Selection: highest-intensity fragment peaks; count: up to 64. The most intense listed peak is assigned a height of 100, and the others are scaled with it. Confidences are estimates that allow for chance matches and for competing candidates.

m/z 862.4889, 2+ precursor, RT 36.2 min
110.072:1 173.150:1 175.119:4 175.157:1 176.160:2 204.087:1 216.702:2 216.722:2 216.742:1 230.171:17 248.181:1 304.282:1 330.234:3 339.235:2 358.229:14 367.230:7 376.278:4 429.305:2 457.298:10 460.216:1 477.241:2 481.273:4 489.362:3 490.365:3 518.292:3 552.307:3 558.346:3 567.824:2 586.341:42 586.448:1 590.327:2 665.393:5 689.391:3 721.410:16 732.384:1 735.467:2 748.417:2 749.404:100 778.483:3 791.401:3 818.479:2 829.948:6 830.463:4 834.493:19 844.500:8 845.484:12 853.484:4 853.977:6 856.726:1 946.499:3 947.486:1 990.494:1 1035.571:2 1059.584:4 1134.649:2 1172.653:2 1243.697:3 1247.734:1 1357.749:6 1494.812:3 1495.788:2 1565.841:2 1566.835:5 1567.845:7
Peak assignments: imm(H) (110.072) | y1 (175.119) | intact tag (230.171) | a1 (339.235) | b1 (367.230) | y4-NH3 (460.216) | y4 (477.241) | b2 (481.273) | b7^2+ (518.292) | b3 (552.307) | b8^2+ (567.824) | y5 (590.327) | b4 (665.393) | y6 (689.391) | b5 (778.483) | parent-H2O^2+ (853.484) | parent-NH3^2+ (853.977) | y8 (946.499) | b7 (1035.571) | y9 (1059.584) | b8 (1134.649) | y10 (1172.653) | y11 (1243.697) | b9 (1247.734) | y12 (1357.749)
Assignment: [+229.1629]-HNALIQEVISQSR (0.99)
Mods: a TMT 6/10/11-plex tag on the N-terminus | Molecular formula: C71[13C]4H127N22[15N]O23 | Monoisotopic mass: 1722.9580 Da | Precursor mass error: +3.1 ppm | Intensity explained: 24% | From protein: Cullin 2 (Cul2, D4A0H4) | Location: 696-708 | Neutral mass: 1722.963 Da

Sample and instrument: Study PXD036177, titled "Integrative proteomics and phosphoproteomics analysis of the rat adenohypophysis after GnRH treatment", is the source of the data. organism=Rattus norvegicus. Sample details: material: adenohypophysis; multiplexed conditions: negative control and GnRH (gonadorelin) treated. The peptides come from proteins digested with trypsin. Note that the data were acquired on Q Exactive HF with HCD fragmentation.